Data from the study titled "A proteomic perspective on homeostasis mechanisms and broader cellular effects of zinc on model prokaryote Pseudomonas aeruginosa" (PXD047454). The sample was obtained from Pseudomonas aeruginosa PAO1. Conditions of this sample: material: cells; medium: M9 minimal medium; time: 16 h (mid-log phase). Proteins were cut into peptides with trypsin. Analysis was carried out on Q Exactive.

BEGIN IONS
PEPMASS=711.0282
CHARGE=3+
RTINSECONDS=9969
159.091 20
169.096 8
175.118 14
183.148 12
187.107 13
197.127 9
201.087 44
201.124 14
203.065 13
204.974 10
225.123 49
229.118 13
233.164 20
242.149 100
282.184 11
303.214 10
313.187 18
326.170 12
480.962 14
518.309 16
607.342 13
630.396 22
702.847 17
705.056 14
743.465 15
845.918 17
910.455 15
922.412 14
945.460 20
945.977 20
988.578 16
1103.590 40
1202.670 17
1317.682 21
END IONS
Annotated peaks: 303.214 y2, 630.396 y5, 743.465 y6, 988.578 y8, 1103.590 y9, 1202.670 y10, 1317.682 y11, 945.460 y17²⁺, 242.149 b2, 313.187 b3, 225.123 b2-NH3, 169.096 int. VS-H2O, 187.107 int. VS, 201.087 int. AE, 201.124 int. EV-CO, 203.065 int. SD, 229.118 int. EV
Sequence: LQAEVSDADVDNMLDVLRK
How sure: almost certain
Modified residues: none | Formula: C89H151N25O33S | Intensity explained: 64% | Cleavages seen: 9 of 18 | Protein match: Trigger factor (tig, Q9I2U2) | Residues: 128-146 | Organism: Pseudomonas aeruginosa | Order not shown by the fragments: L1-Q2, E4-A8, N12-M13, D15-L17, R18-K19